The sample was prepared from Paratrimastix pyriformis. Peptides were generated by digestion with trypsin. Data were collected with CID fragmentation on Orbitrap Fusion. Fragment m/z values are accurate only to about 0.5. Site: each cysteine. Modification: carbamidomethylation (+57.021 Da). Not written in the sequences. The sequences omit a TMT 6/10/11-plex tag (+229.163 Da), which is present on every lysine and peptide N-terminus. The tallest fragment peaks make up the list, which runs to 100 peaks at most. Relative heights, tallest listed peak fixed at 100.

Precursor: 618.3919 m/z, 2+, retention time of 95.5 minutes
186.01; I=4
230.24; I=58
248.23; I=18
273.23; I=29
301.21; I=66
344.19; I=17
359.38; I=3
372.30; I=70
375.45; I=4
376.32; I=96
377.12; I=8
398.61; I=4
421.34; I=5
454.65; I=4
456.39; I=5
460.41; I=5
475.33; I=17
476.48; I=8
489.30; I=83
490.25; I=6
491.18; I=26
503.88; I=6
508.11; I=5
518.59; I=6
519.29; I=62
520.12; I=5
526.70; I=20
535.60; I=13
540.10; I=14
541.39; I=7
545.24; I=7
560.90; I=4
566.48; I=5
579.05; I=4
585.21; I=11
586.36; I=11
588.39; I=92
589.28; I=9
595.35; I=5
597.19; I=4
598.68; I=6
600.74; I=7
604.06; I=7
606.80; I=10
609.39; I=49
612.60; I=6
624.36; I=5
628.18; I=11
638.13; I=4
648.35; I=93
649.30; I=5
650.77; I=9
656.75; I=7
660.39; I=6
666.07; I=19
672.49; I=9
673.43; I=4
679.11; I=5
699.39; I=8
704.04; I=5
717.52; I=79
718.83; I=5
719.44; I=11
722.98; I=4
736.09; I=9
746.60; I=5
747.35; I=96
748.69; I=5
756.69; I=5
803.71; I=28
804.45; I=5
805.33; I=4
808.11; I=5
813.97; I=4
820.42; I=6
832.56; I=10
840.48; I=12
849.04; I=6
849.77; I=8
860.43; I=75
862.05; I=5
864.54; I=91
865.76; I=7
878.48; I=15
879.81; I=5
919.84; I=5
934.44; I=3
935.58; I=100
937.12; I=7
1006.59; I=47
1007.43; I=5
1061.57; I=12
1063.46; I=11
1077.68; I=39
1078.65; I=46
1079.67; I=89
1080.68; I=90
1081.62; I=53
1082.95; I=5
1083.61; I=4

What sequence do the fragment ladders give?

The precursor is at m/z 618.3919, its charge is 2+, and its neutral mass is 1234.769 Da.

Series: y; read from: C-terminus; start: water plus a proton (19.018):
y1 376.32: +357.30 = K(+229.16)
y2 489.30: +112.98 = L/I
y3 588.39: +99.09 = V
y4 717.52: +129.13 = E
y5 864.54: +147.02 = F
y6 935.58: +71.04 = A
From the final y ion to the whole peptide (MH+): 300.20 = A with the terminal +229.16

b ladder, starting at 1.007 for a proton, read from the N-terminus:
b1 301.21: +300.20 = A with the terminal +229.16
b2 372.30: +71.09 = A
b3 519.29: +146.99 = F
b4 648.35: +129.06 = E
b5 747.35: +99.00 = V
b6 860.43: +113.08 = L/I
How far from the last b ion to MH+ minus water? 357.34 = K(+229.16)

matched_peptide = AAFEVIK; calculated_mass = 1234.769 Da. The masses do not tell L from I, so that choice is not read from the ladders.

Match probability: 0.99
Explained peaks:
mz,ion
376.32,y1
489.30,y2
588.39,y3
717.52,y4
864.54,y5
935.58,y6
301.21,b1
372.30,b2
519.29,b3
648.35,b4
747.35,b5
860.43,b6
699.39,y4-H2O
273.23,a1
344.19,a2
491.18,a3
719.44,a5
609.39,parent-H2O^2
490.25,y2+i
520.12,b3+i
589.28,y3+i
649.30,b4+i